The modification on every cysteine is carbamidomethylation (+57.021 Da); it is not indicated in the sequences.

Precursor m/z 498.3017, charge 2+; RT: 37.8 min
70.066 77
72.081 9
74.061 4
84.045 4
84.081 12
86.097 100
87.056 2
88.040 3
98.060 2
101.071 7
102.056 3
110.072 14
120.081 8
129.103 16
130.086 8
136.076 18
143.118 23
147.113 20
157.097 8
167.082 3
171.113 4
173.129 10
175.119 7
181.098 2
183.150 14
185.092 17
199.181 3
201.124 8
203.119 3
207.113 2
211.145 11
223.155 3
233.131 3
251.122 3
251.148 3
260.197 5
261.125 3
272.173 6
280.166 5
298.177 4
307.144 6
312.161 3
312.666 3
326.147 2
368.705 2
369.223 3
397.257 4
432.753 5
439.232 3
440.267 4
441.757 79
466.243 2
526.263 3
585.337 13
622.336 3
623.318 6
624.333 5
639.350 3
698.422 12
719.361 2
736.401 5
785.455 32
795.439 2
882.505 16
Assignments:
147.11	y(1) +K
260.20	y(2) +I
397.26	y(3) +H
585.34	y(5) +ST
698.42	y(6) +I
785.46	y(7) +S
882.51	y(8) +P
441.76	y(8)^2
211.15	b(2) +IP
298.18	b(3) +S
736.40	b(7)
368.71	b(7)^2
129.10	y(1)-H2O
130.09	y(1)-NH3
432.75	y(8)-H2O^2
280.17	b(3)-H2O
183.15	a(2)
157.10	internal PS-CO
167.08	internal PS-H2O
173.13	internal SI-CO
185.09	internal PS
201.12	internal SI
326.15	internal STH
439.23	internal ISTH
623.32	internal PSISTH
70.07	Imm-P
74.06	Imm-T
84.08	Imm-K-NH3
86.10	Imm-L/I
110.07	Imm-H
Likeliest peptide: IPSISTHIK (very high, 99%)
Elemental formula: C45H78N12O13; Organism: Mus musculus; Residues whose order the peaks leave open: S5-T6

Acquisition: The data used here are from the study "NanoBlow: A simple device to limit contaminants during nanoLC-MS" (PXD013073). Sampled organism(s): Mus musculus. The study tests a simple gas-curtain device (NanoBlow) that keeps contaminant ions out of the mass spectrometer inlet during nanoLC-MS. A mouse brain tryptic digest was injected repeatedly at two peptide loads to follow contaminant build-up and peptide identifications over many injections. Sample details: material: brain tryptic digest; dose: 100 ng peptide injected. Protease used: trypsin. Note that the data were acquired on Q Exactive with HCD fragmentation.